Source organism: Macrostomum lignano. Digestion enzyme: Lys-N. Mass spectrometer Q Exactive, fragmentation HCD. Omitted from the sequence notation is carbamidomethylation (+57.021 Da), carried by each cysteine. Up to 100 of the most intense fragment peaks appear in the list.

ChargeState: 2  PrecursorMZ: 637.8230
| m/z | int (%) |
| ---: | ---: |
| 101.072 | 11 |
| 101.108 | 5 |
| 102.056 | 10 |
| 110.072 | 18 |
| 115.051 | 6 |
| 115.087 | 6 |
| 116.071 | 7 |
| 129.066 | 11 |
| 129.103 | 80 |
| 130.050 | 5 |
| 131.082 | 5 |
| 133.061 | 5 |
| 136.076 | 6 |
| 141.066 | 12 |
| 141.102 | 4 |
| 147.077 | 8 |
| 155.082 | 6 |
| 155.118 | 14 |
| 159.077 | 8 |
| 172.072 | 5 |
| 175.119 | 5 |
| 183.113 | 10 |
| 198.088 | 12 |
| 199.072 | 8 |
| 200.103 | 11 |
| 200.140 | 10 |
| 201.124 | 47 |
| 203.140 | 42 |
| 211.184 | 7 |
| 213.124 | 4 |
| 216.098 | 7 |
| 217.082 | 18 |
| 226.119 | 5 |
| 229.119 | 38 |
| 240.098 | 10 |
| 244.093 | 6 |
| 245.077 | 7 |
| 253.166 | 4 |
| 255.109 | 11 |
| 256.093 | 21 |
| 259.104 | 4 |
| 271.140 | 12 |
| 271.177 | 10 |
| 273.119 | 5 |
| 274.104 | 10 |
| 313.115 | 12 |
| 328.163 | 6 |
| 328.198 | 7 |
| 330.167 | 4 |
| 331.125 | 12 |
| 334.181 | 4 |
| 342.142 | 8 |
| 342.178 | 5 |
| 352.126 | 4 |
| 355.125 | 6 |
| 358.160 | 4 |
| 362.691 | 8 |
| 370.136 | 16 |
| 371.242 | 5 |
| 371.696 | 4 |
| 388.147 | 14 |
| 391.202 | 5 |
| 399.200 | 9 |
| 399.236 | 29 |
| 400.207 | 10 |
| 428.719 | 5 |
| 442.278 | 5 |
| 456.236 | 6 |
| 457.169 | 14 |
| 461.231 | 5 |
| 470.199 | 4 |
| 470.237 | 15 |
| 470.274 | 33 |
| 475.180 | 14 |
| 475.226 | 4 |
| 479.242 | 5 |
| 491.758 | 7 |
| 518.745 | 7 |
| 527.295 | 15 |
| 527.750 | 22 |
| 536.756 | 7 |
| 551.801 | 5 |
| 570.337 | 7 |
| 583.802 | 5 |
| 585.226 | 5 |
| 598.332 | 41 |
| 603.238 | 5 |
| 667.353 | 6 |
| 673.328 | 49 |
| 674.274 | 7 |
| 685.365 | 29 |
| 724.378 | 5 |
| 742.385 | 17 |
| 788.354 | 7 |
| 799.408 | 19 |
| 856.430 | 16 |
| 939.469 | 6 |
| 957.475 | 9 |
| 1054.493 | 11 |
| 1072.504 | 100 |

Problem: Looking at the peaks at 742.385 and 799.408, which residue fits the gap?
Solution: The residue matching the gap of 57.023 is glycine (G), residue mass 57.021.

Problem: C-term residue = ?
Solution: Alanine, written A.

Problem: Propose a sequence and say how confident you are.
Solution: KAAGAAGASGGGTDLA, probability 0.99

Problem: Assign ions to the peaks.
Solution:
| m/z | ion |
|---|---|
| 101.072 | internal-AG-CO |
| 101.108 | a1 |
| 115.051 | internal-GG |
| 129.066 | internal-AG |
| 131.082 | internal-AS-CO |
| 141.066 | internal-AS-H2O |
| 159.077 | internal-AS |
| 172.072 | internal-GGG |
| 183.113 | b2-NH3 |
| 198.088 | internal-GAS-H2O |
| 199.072 | internal-TD-H2O |
| 200.103 | internal-AAG |
| 200.140 | b2 |
| 201.124 | internal-DL-CO |
| 203.140 | y2 |
| 216.098 | internal-GAS |
| 217.082 | internal-TD |
| 229.119 | internal-DL |
| 253.166 | b3-H2O |
| 256.093 | internal-GTD-H2O |
| 259.104 | internal-SGGG |
| 271.140 | internal-AAGA |
| 271.177 | b3 |
| 273.119 | internal-GASG |
| 274.104 | internal-GTD |
| 328.198 | b4 |
| 330.167 | internal-TDL |
| 331.125 | internal-GGTD |
| 334.181 | b9-H2O++ |
| 362.691 | b10-H2O++ |
| 371.242 | a5 |
| 371.696 | b10++ |
| 391.202 | b11-H2O++ |
| 399.236 | b5 |
| 400.207 | b11++ |
| 428.719 | b12++ |
| 442.278 | a6 |
| 470.237 | b13-H2O++ |
| 470.274 | b6 |
| 479.242 | b13++ |
| 527.295 | b7 |
| 527.750 | b14-H2O++ |
| 536.756 | b14++ |
| 570.337 | a8 |
| 598.332 | b8 |
| 667.353 | b9-H2O |
| 685.365 | b9 |
| 724.378 | b10-H2O |
| 742.385 | b10 |
| 799.408 | b11 |
| 856.430 | b12 |
| 939.469 | b13-H2O |
| 957.475 | b13 |
| 1054.493 | b14-H2O |
| 1072.504 | b14 |

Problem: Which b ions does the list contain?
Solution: b2, b3, b4, b5, b6, b7, b8, b9, b10, b11, b12, b13 and b14.

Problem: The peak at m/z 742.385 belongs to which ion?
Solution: For m/z 742.385, the assignment is b10: the first 10 residues (KAAGAAGASG), charge 1+.

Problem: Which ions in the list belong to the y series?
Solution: y2.

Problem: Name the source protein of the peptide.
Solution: NAC-A/B domain-containing protein (A0A1I8H889), residues 236 to 251; the same sequence is also encoded elsewhere (other genes: 2).